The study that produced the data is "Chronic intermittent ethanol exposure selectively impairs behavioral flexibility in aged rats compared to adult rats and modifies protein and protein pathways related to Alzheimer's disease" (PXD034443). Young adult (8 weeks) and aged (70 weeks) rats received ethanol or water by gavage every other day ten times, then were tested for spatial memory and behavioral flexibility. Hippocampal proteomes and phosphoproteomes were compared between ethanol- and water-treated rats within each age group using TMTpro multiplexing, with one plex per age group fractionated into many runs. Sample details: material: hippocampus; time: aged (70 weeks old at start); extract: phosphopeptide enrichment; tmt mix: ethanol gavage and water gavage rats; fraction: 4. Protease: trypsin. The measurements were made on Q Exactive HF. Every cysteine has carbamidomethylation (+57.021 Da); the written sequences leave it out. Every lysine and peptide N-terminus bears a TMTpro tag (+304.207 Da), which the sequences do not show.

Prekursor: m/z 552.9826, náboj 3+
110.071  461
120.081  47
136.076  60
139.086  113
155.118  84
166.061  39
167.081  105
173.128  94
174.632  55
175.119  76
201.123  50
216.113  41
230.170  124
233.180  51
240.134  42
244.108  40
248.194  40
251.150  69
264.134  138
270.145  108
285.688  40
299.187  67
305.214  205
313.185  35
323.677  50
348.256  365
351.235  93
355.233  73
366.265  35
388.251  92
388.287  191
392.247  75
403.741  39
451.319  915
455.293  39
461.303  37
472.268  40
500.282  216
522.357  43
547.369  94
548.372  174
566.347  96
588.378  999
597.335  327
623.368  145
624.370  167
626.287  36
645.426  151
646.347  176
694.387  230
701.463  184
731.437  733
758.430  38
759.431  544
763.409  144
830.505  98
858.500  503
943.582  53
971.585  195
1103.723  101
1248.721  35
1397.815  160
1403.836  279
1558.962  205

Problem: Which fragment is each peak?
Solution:
451.319  y1
588.378  y2
701.463  y3
351.235  y3^2
392.247  b1
646.347  b4-H3PO4
759.431  b5-H3PO4
858.500  b6-H3PO4
971.585  b7-H3PO4
251.150  LH internal
110.071  imm. H
305.214  whole tag

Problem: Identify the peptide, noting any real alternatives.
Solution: SQGS(ph)LVLHK (firm, 98%)

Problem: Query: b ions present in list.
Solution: b1.

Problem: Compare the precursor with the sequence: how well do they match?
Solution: By calculation the m/z is 552.9825, which means an error of +0.2 ppm.